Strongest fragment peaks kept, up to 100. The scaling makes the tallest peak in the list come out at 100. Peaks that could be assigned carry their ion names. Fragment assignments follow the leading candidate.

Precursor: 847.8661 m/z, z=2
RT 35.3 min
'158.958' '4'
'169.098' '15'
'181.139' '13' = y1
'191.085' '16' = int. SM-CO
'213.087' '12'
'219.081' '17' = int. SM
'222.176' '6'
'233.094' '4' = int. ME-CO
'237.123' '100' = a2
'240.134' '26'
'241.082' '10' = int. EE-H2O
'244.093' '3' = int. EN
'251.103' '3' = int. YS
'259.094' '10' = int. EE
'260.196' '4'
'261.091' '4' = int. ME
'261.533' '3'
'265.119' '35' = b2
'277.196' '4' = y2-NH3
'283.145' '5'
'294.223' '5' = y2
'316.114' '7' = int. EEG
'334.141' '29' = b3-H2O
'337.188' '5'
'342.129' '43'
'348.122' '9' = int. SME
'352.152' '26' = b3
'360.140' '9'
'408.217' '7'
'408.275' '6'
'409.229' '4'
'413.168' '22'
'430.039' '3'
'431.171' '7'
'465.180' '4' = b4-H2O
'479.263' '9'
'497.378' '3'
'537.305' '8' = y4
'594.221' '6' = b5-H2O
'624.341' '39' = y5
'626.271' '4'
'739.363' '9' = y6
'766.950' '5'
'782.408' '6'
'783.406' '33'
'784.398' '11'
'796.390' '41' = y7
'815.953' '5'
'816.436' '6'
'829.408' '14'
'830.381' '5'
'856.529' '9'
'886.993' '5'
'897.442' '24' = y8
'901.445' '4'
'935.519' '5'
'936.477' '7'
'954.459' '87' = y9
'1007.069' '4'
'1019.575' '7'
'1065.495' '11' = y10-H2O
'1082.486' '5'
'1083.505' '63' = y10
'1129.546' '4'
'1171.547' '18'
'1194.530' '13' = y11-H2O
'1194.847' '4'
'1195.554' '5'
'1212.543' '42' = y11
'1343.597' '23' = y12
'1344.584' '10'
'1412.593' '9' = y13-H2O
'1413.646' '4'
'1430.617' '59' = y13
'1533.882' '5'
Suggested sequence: TYSMEEGTGDSENLR[Label:13C(6)] - almost certain
Mods: a heavy SILAC label on R15
Molecular formula: C61[13C]6H105N19O30S
Calculated mass: 1693.7197 Da
Explained intensity: 66%
Cleavages seen: 12 of 14
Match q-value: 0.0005
Species: Homo sapiens
Neutral mass: 1693.718 Da
Order not shown by the fragments: T1-Y2, E12-N13

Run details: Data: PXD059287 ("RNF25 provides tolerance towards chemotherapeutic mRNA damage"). Organism(s): Homo sapiens. Sample details: strain: HAP1; material: cells; dose: 5 µM; time: 4 hours; extract: diGly (ubiquitin remnant) peptide enrichment. For digestion, trypsin was used. How were the spectra acquired? On Q Exactive Plus, using HCD.